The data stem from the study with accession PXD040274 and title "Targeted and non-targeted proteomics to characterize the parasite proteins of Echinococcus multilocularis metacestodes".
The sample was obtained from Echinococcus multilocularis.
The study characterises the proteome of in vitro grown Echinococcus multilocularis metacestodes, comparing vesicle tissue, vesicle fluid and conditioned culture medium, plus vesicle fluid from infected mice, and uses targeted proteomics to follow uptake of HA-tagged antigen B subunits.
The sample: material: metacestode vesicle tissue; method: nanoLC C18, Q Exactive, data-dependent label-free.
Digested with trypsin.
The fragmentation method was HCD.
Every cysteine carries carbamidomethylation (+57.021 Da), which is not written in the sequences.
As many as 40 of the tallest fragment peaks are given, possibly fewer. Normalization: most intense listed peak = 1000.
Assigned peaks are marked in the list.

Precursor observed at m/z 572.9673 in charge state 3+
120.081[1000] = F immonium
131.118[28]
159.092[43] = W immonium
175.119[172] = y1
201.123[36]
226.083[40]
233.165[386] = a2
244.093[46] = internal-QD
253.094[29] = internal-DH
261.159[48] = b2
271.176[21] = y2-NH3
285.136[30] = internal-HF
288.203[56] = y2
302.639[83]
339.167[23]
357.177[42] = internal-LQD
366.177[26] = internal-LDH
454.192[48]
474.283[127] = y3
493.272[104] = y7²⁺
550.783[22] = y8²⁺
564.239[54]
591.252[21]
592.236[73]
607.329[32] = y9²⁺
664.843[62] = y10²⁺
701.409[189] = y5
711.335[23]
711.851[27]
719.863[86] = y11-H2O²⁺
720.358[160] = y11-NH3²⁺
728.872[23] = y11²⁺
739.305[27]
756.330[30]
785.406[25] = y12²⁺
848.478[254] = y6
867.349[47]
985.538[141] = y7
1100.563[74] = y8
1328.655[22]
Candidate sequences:
- FLQDLDHFQVWLR - 0.99
Modifications: none
Molecular formula: C82H117N21O20
Share of listed intensity explained: 85%
Source protein: Spectrin beta chain (EmuJ_000849000, A0A068YF82)
Organism: Echinococcus multilocularis